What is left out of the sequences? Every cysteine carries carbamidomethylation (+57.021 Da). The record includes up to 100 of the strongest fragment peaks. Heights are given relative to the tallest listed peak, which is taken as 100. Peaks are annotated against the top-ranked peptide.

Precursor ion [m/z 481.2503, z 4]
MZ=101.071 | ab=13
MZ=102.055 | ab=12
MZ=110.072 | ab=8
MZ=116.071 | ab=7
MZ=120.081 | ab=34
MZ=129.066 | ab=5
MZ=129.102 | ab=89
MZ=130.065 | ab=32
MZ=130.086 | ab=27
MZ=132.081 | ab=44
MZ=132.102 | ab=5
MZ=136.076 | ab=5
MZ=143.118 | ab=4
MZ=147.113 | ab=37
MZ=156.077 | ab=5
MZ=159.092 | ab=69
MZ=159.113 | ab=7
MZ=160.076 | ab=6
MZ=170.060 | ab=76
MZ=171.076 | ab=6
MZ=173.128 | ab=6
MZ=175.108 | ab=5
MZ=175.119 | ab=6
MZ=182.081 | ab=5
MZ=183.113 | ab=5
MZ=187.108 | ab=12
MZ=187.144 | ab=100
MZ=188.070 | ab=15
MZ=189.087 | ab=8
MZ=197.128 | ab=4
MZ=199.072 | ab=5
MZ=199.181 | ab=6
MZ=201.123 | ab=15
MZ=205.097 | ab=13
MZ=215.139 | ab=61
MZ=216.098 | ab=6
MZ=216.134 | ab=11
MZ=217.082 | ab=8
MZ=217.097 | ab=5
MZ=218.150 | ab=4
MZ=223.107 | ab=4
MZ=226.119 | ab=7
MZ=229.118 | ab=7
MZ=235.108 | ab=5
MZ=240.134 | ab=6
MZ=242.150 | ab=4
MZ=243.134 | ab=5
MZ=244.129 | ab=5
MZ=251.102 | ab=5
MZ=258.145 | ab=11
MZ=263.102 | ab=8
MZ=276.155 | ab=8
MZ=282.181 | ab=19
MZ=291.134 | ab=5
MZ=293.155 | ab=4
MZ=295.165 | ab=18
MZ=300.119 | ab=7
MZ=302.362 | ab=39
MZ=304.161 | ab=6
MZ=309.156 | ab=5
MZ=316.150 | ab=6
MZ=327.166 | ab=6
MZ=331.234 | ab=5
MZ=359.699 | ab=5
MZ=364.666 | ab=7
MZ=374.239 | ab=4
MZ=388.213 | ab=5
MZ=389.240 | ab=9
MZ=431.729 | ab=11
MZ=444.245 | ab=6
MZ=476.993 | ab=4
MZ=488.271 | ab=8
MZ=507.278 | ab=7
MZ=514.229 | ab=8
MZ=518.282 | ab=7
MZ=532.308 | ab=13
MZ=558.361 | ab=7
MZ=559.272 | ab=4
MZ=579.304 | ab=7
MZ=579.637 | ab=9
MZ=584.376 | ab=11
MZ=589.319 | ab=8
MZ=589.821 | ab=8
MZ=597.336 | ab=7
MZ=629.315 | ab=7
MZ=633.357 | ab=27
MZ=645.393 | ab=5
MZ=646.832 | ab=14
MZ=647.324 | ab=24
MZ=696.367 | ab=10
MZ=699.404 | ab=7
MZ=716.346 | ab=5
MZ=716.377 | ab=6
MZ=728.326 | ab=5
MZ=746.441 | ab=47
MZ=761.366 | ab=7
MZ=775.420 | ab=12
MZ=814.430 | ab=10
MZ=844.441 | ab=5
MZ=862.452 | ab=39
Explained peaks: y1 at 147.113; y2 at 276.155; y3 at 389.240; y4 at 518.282; y5 at 647.324; y6 at 775.420; y6(2+) at 388.213; y7 at 862.452; y7(2+) at 431.729; y8(2+) at 488.271; y10(2+) at 589.319; y11(2+) at 646.832; y12(2+) at 696.367; y13(3+) at 507.278; y15(3+) at 579.304; y1-H2O at 129.102; y1-NH3 at 130.086; y2-H2O at 258.145; y5-H2O at 629.315; y7-H2O at 844.441; b4-NH3 at 514.229; b6-NH3 at 728.326; b6-NH3(2+) at 364.666; parent-NH3(4+) at 476.993; int VDT at 316.150; int TDKV at 444.245; imm E at 102.055; imm W at 159.092; y15(3+) isotope at 579.637; y10(2+) isotope at 589.821
Proposed sequence: WTDKVDTTISKEELEK
Conf.: 0.99
Mods: none; Elemental formula: C84H136N20O31; Bond coverage: 13 of 15; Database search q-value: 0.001

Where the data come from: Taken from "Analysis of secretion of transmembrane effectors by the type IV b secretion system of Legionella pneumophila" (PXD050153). Sample source (organism): Legionella pneumophila. Proteolysis was carried out with trypsin. Precursors were fragmented using HCD; instrument: Q Exactive.